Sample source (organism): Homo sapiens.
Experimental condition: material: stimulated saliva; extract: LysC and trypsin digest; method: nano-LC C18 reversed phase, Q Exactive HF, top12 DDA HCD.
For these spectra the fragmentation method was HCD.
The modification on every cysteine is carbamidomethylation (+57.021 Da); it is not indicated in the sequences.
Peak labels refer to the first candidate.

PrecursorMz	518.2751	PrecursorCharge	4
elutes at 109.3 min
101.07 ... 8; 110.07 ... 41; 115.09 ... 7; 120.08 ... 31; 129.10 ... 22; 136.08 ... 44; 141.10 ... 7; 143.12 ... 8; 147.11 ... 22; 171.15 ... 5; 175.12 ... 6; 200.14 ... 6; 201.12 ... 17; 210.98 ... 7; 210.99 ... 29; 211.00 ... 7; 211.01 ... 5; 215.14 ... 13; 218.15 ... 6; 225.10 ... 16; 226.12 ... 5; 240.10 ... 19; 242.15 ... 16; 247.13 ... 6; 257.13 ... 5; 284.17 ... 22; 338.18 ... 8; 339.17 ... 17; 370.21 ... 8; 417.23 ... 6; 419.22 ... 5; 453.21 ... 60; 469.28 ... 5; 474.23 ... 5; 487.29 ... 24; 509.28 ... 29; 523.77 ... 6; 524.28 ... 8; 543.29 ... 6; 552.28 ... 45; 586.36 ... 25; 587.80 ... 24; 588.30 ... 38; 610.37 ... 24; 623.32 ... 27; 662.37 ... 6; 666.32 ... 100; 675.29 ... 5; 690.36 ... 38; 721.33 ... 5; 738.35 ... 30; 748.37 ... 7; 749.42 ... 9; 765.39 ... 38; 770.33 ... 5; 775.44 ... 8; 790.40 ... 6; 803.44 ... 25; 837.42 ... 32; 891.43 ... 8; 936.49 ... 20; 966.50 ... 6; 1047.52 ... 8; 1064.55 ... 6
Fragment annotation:
- y1, 147.11
- y2, 284.17
- y4, 509.28
- y5, 623.32
- y6, 738.35
- y7, 837.42
- y7(2+), 419.22
- y8, 936.49
- y9, 1064.55
- b2, 225.10
- b3, 338.18
- b4, 453.21
- b5, 552.28
- b6, 666.32
- b7, 765.39
- y1-18, 129.10
- y6-17, 721.33
- y9-17, 1047.52
- y9-18(2+), 523.77
- y10-18(2+), 587.80
- y10-17(2+), 588.30
- b7-17, 748.37
- int SL, 201.12
- int PQ, 226.12
- int IQ, 242.15
- int QQ, 257.13
- int IQQ, 370.21
- int VIQQ, 469.28
- imm(Q), 101.07
- imm(H), 110.07
Ranking:
* HSLDVNVIQQVVDNPQHK, 0.99
Mods: none | Calculated mass: 2069.0654 Da | Explained intensity: 61% | Protein match: BPI fold-containing family A member 2 (BPIFA2, Q96DR5) | Protein's organism: Homo sapiens | Observed mass: 2069.071 Da | Residues the ladder does not order: H1-S2, I8-Q9, P15-Q16